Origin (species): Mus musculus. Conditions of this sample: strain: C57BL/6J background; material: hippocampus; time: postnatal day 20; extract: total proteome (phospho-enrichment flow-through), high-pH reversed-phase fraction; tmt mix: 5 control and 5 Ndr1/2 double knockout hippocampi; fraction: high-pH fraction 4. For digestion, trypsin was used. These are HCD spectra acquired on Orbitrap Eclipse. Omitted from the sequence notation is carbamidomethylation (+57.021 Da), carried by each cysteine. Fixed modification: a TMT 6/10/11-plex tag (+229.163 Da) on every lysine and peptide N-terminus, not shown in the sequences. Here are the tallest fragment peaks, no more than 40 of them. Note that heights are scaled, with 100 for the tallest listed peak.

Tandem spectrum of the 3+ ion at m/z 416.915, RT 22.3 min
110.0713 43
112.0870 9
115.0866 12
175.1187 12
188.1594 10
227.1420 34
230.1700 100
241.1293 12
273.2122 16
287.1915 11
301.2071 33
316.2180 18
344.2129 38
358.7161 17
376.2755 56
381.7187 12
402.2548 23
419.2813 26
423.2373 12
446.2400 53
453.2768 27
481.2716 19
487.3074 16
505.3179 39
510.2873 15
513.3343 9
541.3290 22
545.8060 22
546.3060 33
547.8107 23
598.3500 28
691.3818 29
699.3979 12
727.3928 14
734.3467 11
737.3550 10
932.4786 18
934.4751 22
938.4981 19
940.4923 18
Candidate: ATRGEEK (0.99)
Calculated monoisotopic mass: 1247.7239 Da; Matched intensity: 40%; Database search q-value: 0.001; Protein match: Microtubule-associated protein 1B (Map1b, P14873); Residues: 2306-2312; Measured neutral mass: 1247.723 Da; Order not shown by the fragments: G4-E5
Ions assigned:
110.0713 43 unknown
112.0870 9 immonium R-17
115.0866 12 unknown
175.1187 12 unknown
188.1594 10 unknown
227.1420 34 unknown
230.1700 100 whole tag
241.1293 12 unknown
273.2122 16 a1
287.1915 11 unknown
301.2071 33 b1
316.2180 18 unknown
344.2129 38 unknown
358.7161 17 unknown
376.2755 56 y1
381.7187 12 unknown
402.2548 23 b2
419.2813 26 unknown
423.2373 12 unknown
446.2400 53 unknown
453.2768 27 unknown
481.2716 19 unknown
487.3074 16 y2-18
505.3179 39 y2
510.2873 15 unknown
513.3343 9 unknown
541.3290 22 b3-17
545.8060 22 unknown
546.3060 33 unknown
547.8107 23 unknown
598.3500 28 b4-17
691.3818 29 y4
699.3979 12 unknown
727.3928 14 b5-17
734.3467 11 unknown
737.3550 10 unknown
932.4786 18 unknown
934.4751 22 unknown
938.4981 19 unknown
940.4923 18 unknown